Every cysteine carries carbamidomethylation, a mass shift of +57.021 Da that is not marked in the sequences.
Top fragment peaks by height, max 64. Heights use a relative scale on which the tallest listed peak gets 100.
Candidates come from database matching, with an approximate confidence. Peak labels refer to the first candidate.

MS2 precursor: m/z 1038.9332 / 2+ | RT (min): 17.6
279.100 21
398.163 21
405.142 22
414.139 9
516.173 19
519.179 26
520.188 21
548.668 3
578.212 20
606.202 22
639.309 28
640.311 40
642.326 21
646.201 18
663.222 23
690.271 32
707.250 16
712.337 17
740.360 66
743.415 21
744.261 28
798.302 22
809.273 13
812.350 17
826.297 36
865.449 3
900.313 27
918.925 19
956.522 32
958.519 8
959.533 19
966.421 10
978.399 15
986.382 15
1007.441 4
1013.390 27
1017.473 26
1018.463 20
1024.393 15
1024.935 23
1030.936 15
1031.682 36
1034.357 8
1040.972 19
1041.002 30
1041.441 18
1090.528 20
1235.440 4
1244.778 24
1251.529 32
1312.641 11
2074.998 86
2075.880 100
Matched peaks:
b3: 405.14
b4: 519.18
b5: 606.20
y5: 639.31
b6-NH3: 646.20
b6: 663.22
y6: 740.36
a7: 798.30
b7-NH3: 809.27
b7: 826.30
y8: 1017.47
Sequence: DAW(+31.99)NSGYYANYTFTM(+15.99)PK
Chance of being right: 35%
Neutral mass: 2075.852 Da

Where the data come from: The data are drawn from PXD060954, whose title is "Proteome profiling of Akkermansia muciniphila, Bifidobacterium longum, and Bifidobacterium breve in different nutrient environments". The material is from Akkermansia muciniphila ATCC BAA-835. Recorded for this sample: strain: ATCC BAA-835; treatment: monoculture; medium: BHI base medium; material: cell pellet; time: 24 h. The proteins underwent trypsin digestion. MS instrument: timsTOF Pro.